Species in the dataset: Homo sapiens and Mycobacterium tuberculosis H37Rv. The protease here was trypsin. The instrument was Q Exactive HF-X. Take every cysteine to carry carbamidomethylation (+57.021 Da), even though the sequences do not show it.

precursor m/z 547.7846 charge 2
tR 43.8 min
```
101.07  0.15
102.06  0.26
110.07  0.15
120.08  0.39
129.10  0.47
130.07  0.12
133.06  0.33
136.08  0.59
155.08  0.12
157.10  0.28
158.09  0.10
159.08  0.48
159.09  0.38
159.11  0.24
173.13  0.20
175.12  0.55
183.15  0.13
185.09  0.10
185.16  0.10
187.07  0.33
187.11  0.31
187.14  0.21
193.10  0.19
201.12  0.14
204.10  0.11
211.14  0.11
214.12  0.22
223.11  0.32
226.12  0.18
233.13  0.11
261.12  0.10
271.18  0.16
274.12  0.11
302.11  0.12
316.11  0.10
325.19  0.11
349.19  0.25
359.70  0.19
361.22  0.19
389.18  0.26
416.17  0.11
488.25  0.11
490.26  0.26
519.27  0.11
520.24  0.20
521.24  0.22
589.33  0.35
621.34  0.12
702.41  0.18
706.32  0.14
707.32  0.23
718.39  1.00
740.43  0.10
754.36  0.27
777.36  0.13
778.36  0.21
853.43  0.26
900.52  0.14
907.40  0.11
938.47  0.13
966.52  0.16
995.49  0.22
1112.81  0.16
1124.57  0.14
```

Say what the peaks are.
y1 +R at 175.12, y5 at 621.34, y6 +P at 718.39, y6 2+ at 359.70, y8 +GY at 938.47, y9 +G at 995.49, b2 +VG at 157.10, b3 +G at 214.12, y1-NH3 at 158.09, y2-NH3 at 271.18, a2 at 129.10, immonium E at 102.06, immonium F at 120.08, immonium Y at 136.08

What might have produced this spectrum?
1) VGGYPFEGLR 0.99
Likely interfering peptide: KVPQVSTPTLVEVSR/3 at m/z 547.32, with y3 at 361.22, y4 at 490.26, y5 at 589.33, y6 at 702.41, b7 at 740.43, y8 at 900.52